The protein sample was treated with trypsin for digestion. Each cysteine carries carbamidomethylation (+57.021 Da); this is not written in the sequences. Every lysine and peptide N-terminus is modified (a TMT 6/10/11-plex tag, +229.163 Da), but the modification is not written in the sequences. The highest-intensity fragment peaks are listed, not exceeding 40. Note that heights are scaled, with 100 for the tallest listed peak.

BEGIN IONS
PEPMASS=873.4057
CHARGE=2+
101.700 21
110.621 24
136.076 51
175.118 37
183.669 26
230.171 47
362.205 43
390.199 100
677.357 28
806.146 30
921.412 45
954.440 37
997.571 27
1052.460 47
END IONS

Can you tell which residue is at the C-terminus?
R, arginine.

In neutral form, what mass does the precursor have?
Computed: 1744.797 Da. Method: (m/z − 1.00728) × 2.

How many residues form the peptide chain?
Its length is 12 residues.

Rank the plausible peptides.
CVTSDEMYEQVR
Estimated probability: 99%

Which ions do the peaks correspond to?
390.199 -> b(1), 136.076 -> Imm-Y, 1052.460 -> b(7), 230.171 -> whole tag, 921.412 -> b(6), 362.205 -> a(1), 954.440 -> y(7), 175.118 -> y(1), 677.357 -> b(4)